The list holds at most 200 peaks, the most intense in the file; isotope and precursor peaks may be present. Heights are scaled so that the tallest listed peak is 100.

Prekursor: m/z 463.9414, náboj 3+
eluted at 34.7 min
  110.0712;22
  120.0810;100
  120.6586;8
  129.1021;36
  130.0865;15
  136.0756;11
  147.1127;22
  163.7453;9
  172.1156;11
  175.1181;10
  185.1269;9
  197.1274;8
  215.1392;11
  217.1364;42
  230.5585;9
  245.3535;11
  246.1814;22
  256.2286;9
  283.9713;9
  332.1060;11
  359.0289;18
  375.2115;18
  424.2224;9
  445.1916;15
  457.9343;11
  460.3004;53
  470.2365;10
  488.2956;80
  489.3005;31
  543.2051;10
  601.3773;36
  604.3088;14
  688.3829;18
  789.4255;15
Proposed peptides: {"RFALLTDDLVVK": "high, 99%"}
Mods: none
Monoisotopic mass: 1388.8028 Da
Backbone bonds with an ion: 6 of 11
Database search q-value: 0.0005
Neutral mass: 1388.802 Da
Residues whose order the peaks leave open: R1-A3, D7-V10
Identified fragments: 147.1127 (y1) | 246.1814 (y2) | 688.3829 (y6) | 789.4255 (y7) | 375.2115 (b3) | 488.2956 (b4) | 601.3773 (b5) | 129.1021 (y1-H2O) | 130.0865 (y1-NH3) | 460.3004 (a4) | 457.9343 (precursor-H2O(3+)) | 185.1269 (internal AL) | 197.1274 (internal LT-H2O) | 215.1392 (internal LT) | 332.1060 (internal TDD) | 445.1916 (internal LTDD) | 120.0810 (imm(F)) | 489.3005 (b4 13C)

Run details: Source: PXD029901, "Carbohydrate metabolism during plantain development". Sample organism: Musa AAB Group. Lyophilized fruit pulp; phenol extraction with ammonium acetate precipitation; 20 µg protein trypsin digested, C18 spin column cleanup; Ultimate 3000 UPLC with Q Exactive Orbitrap; label-free quantification in Progenesis with Mascot search. Sample details: material: fruit pulp; extract: phenol extraction, ammonium acetate precipitation, tryptic digest. enzyme=trypsin. The data come from Q Exactive.